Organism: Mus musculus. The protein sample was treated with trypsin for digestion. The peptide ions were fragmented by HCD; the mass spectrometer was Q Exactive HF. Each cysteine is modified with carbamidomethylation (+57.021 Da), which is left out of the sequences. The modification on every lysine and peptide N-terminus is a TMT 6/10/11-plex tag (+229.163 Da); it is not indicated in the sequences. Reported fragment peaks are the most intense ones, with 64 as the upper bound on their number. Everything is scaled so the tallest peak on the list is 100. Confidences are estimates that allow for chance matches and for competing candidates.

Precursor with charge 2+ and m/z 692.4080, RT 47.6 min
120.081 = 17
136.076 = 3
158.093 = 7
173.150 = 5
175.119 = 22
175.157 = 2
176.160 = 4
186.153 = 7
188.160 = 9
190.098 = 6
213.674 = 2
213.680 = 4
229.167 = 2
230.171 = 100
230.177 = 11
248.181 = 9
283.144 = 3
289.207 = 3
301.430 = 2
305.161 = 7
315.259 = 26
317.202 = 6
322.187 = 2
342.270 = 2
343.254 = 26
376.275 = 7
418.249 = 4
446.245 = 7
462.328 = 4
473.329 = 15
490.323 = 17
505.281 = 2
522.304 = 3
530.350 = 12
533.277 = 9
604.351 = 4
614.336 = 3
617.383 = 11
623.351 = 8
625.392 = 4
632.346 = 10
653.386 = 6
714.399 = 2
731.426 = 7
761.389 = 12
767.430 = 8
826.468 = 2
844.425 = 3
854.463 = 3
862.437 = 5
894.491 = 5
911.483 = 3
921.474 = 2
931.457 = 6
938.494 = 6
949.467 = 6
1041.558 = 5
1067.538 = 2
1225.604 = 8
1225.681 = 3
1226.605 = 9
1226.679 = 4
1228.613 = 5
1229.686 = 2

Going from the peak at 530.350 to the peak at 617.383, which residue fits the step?
Gap 87.033: serine (S), residue mass 87.032.

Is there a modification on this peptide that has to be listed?
No modifications to list.

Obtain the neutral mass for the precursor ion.
Subtract 1.00728 from the m/z and multiply the result by 2: 1382.801 Da.

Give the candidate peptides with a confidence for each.
IFYNSGPK
Probability: 99%
Other candidates: n/a

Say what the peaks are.
mz,ion
376.275,y1
473.329,y2
530.350,y3
617.383,y4
731.426,y5
894.491,y6
1041.558,y7
343.254,b1
490.323,b2
653.386,b3
767.430,b4
854.463,b5
911.483,b6
714.399,y5-NH3
315.259,a1
462.328,a2
625.392,a3
826.468,a5
120.081,immonium F
136.076,immonium Y
230.171,cleaved tag
Likely also present: SESVETSLFR [z=2] - y1 175.119, y2 322.187, b2 446.245, y4 522.304, b3 533.277, y5 623.351, b4 632.346, b5 761.389, b6 862.437, y8 938.494, b7 949.467, y9 1067.538